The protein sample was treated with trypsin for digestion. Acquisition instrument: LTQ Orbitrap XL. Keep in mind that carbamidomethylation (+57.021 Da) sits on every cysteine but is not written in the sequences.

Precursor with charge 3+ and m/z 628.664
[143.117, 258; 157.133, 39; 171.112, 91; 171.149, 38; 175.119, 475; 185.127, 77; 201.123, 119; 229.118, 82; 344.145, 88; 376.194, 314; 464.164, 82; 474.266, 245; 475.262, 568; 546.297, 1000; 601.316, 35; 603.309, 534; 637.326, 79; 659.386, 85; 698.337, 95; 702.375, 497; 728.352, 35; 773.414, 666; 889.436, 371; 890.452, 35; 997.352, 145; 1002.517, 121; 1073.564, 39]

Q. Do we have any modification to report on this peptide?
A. None.

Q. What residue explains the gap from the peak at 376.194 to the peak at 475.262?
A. The separation is 99.068, consistent with valine (V) at residue mass 99.068.

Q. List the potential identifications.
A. GLNGADAVLALDDIAVSNR (prob. 0.99)

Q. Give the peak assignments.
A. 143.12 is a2; 157.13 is internal LA-CO; 171.11 is b2; 175.12 is y1; 185.13 is internal LA; 201.12 is internal LD-CO; 229.12 is internal LD; 344.15 is internal LDD; 376.19 is y3; 475.26 is y4; 546.30 is y5; 659.39 is y6; 698.34 is b8; 889.44 is y8; 1002.52 is y9; 1073.56 is y10

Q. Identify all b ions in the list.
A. b2 and b8.

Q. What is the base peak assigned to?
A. m/z 546.297 is identified as y5, representing the last 5 residues (AVSNR), charge 1+.